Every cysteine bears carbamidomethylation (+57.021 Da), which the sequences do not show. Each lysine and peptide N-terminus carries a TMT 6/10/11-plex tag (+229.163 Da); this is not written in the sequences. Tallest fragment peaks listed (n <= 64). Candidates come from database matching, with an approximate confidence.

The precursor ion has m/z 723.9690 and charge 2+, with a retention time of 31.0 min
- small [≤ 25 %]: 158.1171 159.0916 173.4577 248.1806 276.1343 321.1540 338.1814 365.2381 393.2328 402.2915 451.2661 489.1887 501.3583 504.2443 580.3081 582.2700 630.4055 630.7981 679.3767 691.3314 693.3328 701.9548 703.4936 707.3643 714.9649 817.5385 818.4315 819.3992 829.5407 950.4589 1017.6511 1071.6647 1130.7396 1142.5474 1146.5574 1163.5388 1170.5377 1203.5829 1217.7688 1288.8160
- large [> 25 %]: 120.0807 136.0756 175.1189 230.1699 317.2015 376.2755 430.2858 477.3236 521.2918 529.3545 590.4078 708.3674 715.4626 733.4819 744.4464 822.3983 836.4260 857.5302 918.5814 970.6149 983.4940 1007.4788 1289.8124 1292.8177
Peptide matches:
1. SLVTNLLTK (99%)
Formula: C60[13C]8H121N13[15N]2O18; Precursor mass error: +0.8 ppm; Share of listed intensity explained: 43%; Backbone bonds with an ion: 8 of 8; Neutral mass: 1445.923 Da
Interpreted peaks:
whole tag	230.1699
b1+	317.2015
y1+	376.2755
a2+	402.2915
b2+	430.2858
y2+	477.3236
a3+	501.3583
b3+	529.3545
y3+	590.4078
b4+	630.4055
y4+	703.4936
p-H2O++	714.9649
p-NH3++	715.4626
b5+	744.4464
y5+	817.5385
a6+	829.5407
b6+	857.5302
y6+	918.5814
b7+	970.6149
y7+	1017.6511
b8+	1071.6647
y8+	1130.7396

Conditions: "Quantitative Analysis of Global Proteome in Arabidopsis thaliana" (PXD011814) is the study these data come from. The analysed material came from Arabidopsis thaliana. Sample details: material: seedling. The protease here was trypsin. Spectra from Q Exactive, fragmentation method HCD.